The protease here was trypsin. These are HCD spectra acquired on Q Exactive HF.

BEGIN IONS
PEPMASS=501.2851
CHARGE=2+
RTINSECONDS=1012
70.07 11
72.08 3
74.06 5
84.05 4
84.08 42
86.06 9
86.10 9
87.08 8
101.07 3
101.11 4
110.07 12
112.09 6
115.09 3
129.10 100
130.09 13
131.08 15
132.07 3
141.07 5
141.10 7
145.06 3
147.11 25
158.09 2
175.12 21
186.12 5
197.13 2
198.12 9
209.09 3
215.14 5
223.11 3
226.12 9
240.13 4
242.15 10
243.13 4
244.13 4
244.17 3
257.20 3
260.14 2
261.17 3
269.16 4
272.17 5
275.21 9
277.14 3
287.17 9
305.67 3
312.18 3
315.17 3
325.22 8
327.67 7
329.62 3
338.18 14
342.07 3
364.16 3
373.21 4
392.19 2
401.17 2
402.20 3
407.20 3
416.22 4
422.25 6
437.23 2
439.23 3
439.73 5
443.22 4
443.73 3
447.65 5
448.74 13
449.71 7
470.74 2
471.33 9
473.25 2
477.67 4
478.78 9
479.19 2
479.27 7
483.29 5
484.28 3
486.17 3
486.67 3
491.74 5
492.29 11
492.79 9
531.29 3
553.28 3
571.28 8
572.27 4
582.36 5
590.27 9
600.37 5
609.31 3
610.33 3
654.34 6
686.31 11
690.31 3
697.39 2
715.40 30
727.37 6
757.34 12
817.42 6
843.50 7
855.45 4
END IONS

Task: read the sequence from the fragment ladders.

With m/z 501.2851 and charge 2+, the precursor has a neutral mass of 1000.556 Da.

y ladder, read from the C-terminal end, beginning with water plus a proton (19.018):
y1 147.11: +128.09 = K
y2 275.21: +128.10 = K
y4 471.33: +196.12 = perhaps P + V (order unknown)
y5 600.37: +129.04 = E
y6 715.40: +115.03 = D
y7 843.50: +128.10 = K
Step from the final y ion to the whole peptide (MH+): 158.06 = T with the terminal +57.02

Reading from the N-terminal end, the b series starts at a proton (1.007):
b(n) 287.17: +286.16 = residues not identified by this step
b(n) 402.20: +115.03 = D
b(n) 727.37: +325.17 = residues not identified by this step
b(n) 855.45: +128.08 = K
From the final b ion to the full peptide (MH+, water subtracted): 128.10 = K

Together the steps give [+57.0215]-TKDE[196.12]KK, with each open stretch written as its mass.

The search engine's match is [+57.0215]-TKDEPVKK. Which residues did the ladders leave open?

PV accounts for the 196.12 gap (calc. 196.121).
Whole peptide: calculated 1000.555 Da, measured 1000.556.

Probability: 0.85
Peak identities: 70.07 [immonium P], 72.08 [immonium V], 74.06 [immonium T], 84.05 [immonium E-H2O], 84.08 [immonium K-NH3], 101.11 [immonium K], 129.10 [y_1-H2O], 130.09 [y_1-NH3], 131.08 [a_1], 147.11 [y_1], 257.20 [y_2-H2O], 269.16 [b_2-H2O], 275.21 [y_2], 287.17 [b_2], 325.22 [int PVK], 402.20 [b_3], 422.25 [y_7++], 471.33 [y_4], 582.36 [y_5-H2O], 600.37 [y_5], 697.39 [y_6-H2O], 715.40 [y_6], 727.37 [b_6], 843.50 [y_7], 855.45 [b_7]